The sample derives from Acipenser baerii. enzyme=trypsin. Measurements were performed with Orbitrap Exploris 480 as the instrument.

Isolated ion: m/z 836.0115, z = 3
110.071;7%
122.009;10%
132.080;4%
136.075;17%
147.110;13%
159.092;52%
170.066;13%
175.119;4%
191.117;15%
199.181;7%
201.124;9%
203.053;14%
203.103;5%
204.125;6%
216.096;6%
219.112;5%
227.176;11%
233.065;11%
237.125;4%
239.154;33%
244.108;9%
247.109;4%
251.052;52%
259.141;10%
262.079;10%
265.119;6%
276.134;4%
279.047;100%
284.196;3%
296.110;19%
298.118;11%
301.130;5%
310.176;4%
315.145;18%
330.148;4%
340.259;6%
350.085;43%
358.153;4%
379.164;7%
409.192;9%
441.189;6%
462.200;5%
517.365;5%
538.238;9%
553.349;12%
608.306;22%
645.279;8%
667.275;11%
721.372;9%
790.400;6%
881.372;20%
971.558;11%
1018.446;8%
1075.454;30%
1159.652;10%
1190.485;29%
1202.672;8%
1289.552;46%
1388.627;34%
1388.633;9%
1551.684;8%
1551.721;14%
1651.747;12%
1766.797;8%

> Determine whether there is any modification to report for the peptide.
Yes, record methylthio (MMTS) blocking on C1 and methylthio (MMTS) blocking on C20.

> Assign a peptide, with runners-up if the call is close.
- C[Methylthio]EAFGWNTYVVDGHDVEELC[Methylthio]K (prob. 0.99)

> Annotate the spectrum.
m/z 110.07: H immonium
m/z 122.01: a1
m/z 136.08: Y immonium
m/z 159.09: W immonium
m/z 191.12: internal AF-28
m/z 216.10: internal NT
m/z 219.11: internal AF
m/z 237.13: internal TY-28
m/z 244.11: internal GW
m/z 247.11: internal TY-18
m/z 251.05: a2
m/z 265.12: internal TY
m/z 276.13: internal AFG
m/z 279.05: b2
m/z 296.11: y2
m/z 301.13: internal WN
m/z 350.09: b3
m/z 358.15: internal GWN
m/z 379.16: internal NTY
m/z 409.19: y3
m/z 441.19: y7(2+)
m/z 538.24: y4
m/z 645.28: y11(2+)
m/z 667.28: y5
m/z 881.37: y7
m/z 1018.45: y8
m/z 1075.45: y9
m/z 1190.49: y10
m/z 1289.55: y11
m/z 1388.63: y12
m/z 1551.68: y13
m/z 1766.80: y15

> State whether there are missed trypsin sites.
No missed sites.

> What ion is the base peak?
m/z 279.047 corresponds to b2, i.e. the first 2 residues (CE), charge 1+.

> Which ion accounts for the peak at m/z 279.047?
The ion b2 gives the peak at m/z 279.047; it corresponds to the first 2 residues (CE), charge 1+.

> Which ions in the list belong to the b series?
b2 and b3.